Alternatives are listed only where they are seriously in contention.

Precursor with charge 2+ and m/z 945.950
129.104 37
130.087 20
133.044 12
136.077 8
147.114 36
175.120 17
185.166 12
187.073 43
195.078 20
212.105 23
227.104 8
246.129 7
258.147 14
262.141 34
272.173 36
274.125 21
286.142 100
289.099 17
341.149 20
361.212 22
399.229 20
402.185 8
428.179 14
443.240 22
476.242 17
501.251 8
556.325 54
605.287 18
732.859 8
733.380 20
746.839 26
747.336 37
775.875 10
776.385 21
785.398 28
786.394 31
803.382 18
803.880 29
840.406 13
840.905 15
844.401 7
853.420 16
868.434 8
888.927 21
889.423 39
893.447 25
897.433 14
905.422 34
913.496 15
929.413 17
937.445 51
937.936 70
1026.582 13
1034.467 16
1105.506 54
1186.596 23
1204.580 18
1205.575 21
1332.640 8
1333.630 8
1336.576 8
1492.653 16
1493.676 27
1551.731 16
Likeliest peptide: GEVIC[Carbamidomethyl]QVAEGDKEDVDK
Confidence in the match: 99%
Mods: carbamidomethylation on C5 | Elemental formula: C77H127N21O32S | Theoretical neutral mass: 1889.8677 Da | Matched intensity: 57% | Protein: Aldehyde dehydrogenase, mitochondrial (ALDH2, P05091) | Position in protein: 62-78 | Protein's organism: Homo sapiens | Measured neutral mass: 1889.885 Da
Peak assignments: 147.114 y1 +K, 262.141 y2 +D, 361.212 y3 +V, 476.242 y4 +D, 605.287 y5 +E, 733.380 y6 +K, 905.422 y8 +GD, 1034.467 y9 +E, 1105.506 y10 +A, 1204.580 y11 +V, 1332.640 y12 +Q, 1492.653 y13 +C[Carbamidomethyl], 746.839 y13^2+, 803.382 y14^2+ +I, 187.073 b2 +GE, 286.142 b3 +V, 399.229 b4 +I, 786.394 b7 +C[Carbamidomethyl]QV, 129.104 y1-18, 130.087 y1-17, 844.401 y15-17^2+, 840.406 b8-17, 258.147 a3, 937.445 prec-17^2+, 246.129 internal IC[Carbamidomethyl]-28, 274.125 internal IC[Carbamidomethyl], 289.099 internal C[Carbamidomethyl]Q, 402.185 internal IC[Carbamidomethyl]Q, 501.251 internal VIC[Carbamidomethyl]Q, 133.044 imm. C(cam), 747.336 y13^2+ 13C, 803.880 y14^2+ 13C, 1205.575 y11 13C

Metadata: This one is from Homo sapiens. Sample conditions: method: Q Exactive, LC-MS/MS. Fragmentation was done with HCD.